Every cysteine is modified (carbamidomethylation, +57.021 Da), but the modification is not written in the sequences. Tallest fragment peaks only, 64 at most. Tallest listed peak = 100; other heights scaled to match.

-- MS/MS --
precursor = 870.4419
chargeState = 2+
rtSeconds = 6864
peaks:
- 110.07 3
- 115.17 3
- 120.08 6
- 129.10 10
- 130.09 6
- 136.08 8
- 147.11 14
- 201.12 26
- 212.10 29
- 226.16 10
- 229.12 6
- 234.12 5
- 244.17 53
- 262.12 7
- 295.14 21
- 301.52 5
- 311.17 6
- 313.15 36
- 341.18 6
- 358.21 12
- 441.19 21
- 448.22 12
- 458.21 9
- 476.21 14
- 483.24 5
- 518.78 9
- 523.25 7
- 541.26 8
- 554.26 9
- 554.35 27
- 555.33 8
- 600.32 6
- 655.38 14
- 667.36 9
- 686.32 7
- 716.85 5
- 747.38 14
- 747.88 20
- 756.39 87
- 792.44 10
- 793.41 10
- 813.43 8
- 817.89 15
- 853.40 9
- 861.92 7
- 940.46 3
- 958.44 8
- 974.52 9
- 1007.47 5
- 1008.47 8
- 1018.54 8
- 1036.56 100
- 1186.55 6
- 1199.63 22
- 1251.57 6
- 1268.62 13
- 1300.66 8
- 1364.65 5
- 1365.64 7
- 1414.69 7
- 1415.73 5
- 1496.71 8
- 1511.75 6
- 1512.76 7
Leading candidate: DLPNTYPFHTPVNPK, 99%
Molecular formula: C81H118N20O23 | Theoretical neutral mass: 1738.8679 Da | Error: +0.8 ppm | Protein match: Transcription initiation factor TFIID subunit (TAF1, A0A8V0YZ12) | Residues: 1399-1413 | Taxon: Gallus gallus | Neutral mass: 1738.869 Da | Order taken from the database: D1-L2, P3-N4, P7-F8, P11-V12
Assigned peaks:
m/z 147.11: y1
m/z 244.17: y2
m/z 358.21: y3
m/z 655.38: y6
m/z 792.44: y7
m/z 1036.56: y9
m/z 518.78: y9(2+)
m/z 1199.63: y10
m/z 600.32: y10(2+)
m/z 1300.66: y11
m/z 1511.75: y13
m/z 756.39: y13(2+)
m/z 229.12: b2
m/z 541.26: b5
m/z 1186.55: b10
m/z 1496.71: b13
m/z 129.10: y1-H2O
m/z 130.09: y1-NH3
m/z 226.16: y2-H2O
m/z 341.18: y3-NH3
m/z 1018.54: y9-H2O
m/z 747.38: y13-H2O(2+)
m/z 747.88: y13-NH3(2+)
m/z 523.25: b5-H2O
m/z 686.32: b6-H2O
m/z 1364.65: b12-H2O
m/z 1365.64: b12-NH3
m/z 201.12: a2
m/z 861.92: parent-NH3(2+)
m/z 212.10: internal PN
m/z 295.14: internal PNT-H2O
m/z 311.17: internal PVN
m/z 313.15: internal PNT
m/z 476.21: internal PNTY
m/z 483.24: internal PFHT
m/z 110.07: imm(H)
m/z 120.08: imm(F)
m/z 136.08: imm(Y)
m/z 1512.76: y13 isotope

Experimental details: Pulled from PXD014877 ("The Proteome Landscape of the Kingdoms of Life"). Experimental condition: organism: Gallus gallus; fraction: high-pH fraction 7. Proteolytic enzyme: trypsin. Data were collected with HCD fragmentation on Q Exactive.